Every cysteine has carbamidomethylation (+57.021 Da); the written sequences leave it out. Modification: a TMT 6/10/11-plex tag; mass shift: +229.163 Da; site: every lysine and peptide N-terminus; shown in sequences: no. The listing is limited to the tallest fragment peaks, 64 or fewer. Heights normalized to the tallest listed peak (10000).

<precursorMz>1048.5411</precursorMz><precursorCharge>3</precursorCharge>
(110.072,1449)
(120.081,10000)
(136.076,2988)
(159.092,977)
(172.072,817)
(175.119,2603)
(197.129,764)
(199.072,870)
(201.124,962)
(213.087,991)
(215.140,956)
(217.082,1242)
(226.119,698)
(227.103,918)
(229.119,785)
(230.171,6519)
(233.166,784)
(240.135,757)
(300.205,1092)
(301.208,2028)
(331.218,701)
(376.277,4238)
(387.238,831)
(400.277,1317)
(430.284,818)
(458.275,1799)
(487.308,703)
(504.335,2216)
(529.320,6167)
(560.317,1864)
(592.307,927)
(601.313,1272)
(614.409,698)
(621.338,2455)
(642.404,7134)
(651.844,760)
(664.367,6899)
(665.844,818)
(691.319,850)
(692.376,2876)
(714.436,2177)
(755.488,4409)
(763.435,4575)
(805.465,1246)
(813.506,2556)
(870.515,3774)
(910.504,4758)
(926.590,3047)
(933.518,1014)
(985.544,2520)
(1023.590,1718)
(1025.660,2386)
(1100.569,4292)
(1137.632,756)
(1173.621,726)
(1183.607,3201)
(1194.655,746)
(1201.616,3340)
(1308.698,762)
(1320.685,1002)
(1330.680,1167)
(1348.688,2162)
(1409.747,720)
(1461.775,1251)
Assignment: AVEILDDDTFLGSETNGNLFVCQK
Est. probability: 99%
Modified residues: only the fixed ones | Formula: C132[13C]8H221N31[15N]2O46S | Error: +3.7 ppm | Share of listed intensity explained: 69% | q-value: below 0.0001 | Protein match: DNA damage-binding protein 1 (pic, Q9XYZ5) | Species: Drosophila melanogaster | Neutral mass: 3142.601 Da | Stretches of unproven order: G12-E14
Interpreted peaks: 376.277 y1 +K; 504.335 y2 +Q; 664.367 y3 +C; 763.435 y4 +V; 910.504 y5 +F; 1023.590 y6 +L; 1137.632 y7 +N; 1194.655 y8 +G; 1308.698 y9 +N; 1409.747 y10 +T; 301.208 b1 +A; 400.277 b2 +V; 529.320 b3 +E; 642.404 b4 +I; 755.488 b5 +L; 870.515 b6 +D; 985.544 b7 +D; 1100.569 b8 +D; 1201.616 b9 +T; 1348.688 b10 +F; 1461.775 b11 +L; 487.308 y2-17; 1183.607 b9-18; 1330.680 b10-18; 614.409 a4; 1173.621 a9; 1320.685 a10; 172.072 int(NG); 199.072 int(DT-18); 201.124 int(VE-28); 217.082 int(DT); 229.119 int(VE); 120.081 imm(F); 230.171 whole tag

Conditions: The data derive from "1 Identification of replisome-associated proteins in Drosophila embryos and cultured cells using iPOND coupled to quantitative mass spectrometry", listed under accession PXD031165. Sample species: Drosophila melanogaster. Conditions of this sample: extract: iPOND streptavidin pull-down of EdU-labelled nascent chromatin; multiplexed conditions: EdU pulse and thymidine chase replicates. The proteins underwent trypsin digestion. Fragmentation | HCD.